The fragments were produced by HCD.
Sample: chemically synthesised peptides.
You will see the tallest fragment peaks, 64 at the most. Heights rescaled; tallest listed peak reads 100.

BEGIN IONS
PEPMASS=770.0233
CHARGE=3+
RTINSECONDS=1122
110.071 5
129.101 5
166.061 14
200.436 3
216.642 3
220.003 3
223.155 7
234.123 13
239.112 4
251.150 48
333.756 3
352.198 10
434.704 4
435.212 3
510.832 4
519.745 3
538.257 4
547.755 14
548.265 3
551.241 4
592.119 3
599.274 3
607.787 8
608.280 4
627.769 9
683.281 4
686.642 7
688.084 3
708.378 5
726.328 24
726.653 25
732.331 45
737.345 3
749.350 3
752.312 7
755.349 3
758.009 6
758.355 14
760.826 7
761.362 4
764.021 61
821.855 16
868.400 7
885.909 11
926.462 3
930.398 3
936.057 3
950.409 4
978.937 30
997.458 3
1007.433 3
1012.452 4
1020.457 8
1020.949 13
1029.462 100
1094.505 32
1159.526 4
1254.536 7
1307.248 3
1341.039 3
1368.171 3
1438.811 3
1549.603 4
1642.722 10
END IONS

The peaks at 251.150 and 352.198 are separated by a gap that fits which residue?
The spacing of 101.048 matches threonine (T), whose residue mass is 101.048.

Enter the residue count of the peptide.
19 residues long.

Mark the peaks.
mz,ion
708.378,y6
868.400,y7
434.704,y7²⁺
997.458,y8
1094.505,y9
547.755,y9²⁺
1254.536,y10
627.769,y10²⁺
1642.722,y13
821.855,y13²⁺
885.909,y14²⁺
978.937,y16²⁺
1029.462,y17²⁺
686.642,y17³⁺
732.331,y18³⁺
251.150,b2
352.198,b3
538.257,b5
926.462,b8
607.787,b10²⁺
950.409,b16²⁺
683.281,y11-NH3²⁺
1020.457,y17-H2O²⁺
1020.949,y17-NH3²⁺
599.274,b10-NH3²⁺
223.155,a2
764.021,p-H2O³⁺
239.112,internal-HT
110.071,Imm-H

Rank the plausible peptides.
IHTGEKPYQC[Carbamidomethyl]PEC[Carbamidomethyl]GKNFSR (0.99)